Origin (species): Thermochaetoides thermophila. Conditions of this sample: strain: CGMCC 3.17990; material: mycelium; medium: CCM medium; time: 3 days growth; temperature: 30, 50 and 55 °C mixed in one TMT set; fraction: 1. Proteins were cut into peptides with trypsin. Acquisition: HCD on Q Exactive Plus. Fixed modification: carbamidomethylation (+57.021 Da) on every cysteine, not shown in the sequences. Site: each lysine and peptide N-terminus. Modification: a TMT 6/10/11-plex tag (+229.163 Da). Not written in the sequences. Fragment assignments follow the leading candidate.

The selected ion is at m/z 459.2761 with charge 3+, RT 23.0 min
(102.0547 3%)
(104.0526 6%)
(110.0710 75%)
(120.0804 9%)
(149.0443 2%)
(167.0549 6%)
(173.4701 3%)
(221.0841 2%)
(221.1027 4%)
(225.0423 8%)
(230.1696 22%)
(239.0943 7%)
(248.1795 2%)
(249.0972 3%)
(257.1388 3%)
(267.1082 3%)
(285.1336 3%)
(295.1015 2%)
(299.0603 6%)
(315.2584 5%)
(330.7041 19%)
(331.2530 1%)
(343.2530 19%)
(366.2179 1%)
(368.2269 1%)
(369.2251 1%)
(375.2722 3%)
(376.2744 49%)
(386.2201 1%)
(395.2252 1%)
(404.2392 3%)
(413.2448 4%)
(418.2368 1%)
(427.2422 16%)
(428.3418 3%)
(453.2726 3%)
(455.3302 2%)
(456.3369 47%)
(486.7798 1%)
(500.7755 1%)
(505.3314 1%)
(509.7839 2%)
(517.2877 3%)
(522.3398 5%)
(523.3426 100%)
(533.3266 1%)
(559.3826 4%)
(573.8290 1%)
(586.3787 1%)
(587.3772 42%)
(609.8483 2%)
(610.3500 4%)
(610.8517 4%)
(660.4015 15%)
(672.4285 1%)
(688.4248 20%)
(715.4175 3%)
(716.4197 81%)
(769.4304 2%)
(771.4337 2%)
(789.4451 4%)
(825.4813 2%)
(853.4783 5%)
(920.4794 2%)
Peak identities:
y1	376.2744
y2	523.3426
y3	660.4015
y3(2+)	330.7041
y4	789.4451
y4(2+)	395.2252
y5	920.4794
y6(2+)	517.2877
b1	343.2530
b2	456.3369
b3	587.3772
b4	716.4197
b5	853.4783
b5(2+)	427.2422
b6(2+)	500.7755
y2-H2O	505.3314
y4-H2O	771.4337
y4-H2O(2+)	386.2201
b5-H2O(2+)	418.2368
a1	315.2584
a2	428.3418
a3	559.3826
a4	688.4248
a5	825.4813
precursor-H2O(3+)	453.2726
internal EH-H2O	249.0972
internal HF-CO	257.1388
internal EH	267.1082
internal HF	285.1336
imm E	102.0547
imm M	104.0526
imm H	110.0710
imm F	120.0804
intact tag	230.1696
Sequence: LLMEHFK
Posterior probability: 0.99
Formula: C59[13C]8H108N12[15N]2O14S
Calculated monoisotopic mass: 1374.8099 Da
Error: -2.5 ppm
Matched intensity: 87%
Backbone bonds with an ion: 6 of 6
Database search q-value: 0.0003
Source protein: Putative exocyst complex component sec10 protein (CTHT_0059750, G0SEU6)
Location: 760-766
Taxon: Chaetomium thermophilum
Precursor neutral mass: 1374.806 Da
Order taken from the database: none